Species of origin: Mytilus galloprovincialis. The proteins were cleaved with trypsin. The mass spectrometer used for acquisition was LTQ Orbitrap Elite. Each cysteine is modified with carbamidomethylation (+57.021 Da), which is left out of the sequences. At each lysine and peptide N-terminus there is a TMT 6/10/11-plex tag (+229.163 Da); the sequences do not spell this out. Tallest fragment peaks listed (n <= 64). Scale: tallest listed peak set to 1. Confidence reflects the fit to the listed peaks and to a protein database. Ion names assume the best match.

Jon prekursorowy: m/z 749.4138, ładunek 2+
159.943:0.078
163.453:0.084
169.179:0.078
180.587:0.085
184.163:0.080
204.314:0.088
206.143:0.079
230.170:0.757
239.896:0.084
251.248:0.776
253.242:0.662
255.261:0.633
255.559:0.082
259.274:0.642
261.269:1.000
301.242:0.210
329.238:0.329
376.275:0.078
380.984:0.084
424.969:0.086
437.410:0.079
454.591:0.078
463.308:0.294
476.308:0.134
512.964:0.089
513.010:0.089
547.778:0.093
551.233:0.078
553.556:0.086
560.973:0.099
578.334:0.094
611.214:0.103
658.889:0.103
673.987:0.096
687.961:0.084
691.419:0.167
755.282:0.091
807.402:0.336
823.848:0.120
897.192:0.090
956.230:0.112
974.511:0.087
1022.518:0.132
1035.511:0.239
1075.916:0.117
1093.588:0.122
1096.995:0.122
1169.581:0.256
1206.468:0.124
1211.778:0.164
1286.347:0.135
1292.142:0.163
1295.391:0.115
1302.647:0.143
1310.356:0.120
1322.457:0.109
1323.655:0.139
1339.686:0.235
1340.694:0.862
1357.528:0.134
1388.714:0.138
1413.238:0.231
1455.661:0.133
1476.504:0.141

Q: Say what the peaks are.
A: 230.170 cleaved tag; 301.242 a1; 329.238 b1; 376.275 y1; 463.308 y2; 476.308 b2; 578.334 y3; 691.419 y4; 807.402 b5; 1022.518 y7; 1035.511 b7; 1169.581 y8

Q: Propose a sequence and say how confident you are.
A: VFTDDIDSK (99%)

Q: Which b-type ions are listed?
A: b1, b2, b5 and b7.

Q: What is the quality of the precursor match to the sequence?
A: The m/z should be 749.4137 in theory, so the error is +0.2 ppm.

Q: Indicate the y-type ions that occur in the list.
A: y1, y2, y3, y4, y7 and y8.

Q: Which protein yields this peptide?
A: DUF4795 domain-containing protein (MGAL_10B048926, A0A8B6G5Q9), residues 518 to 526.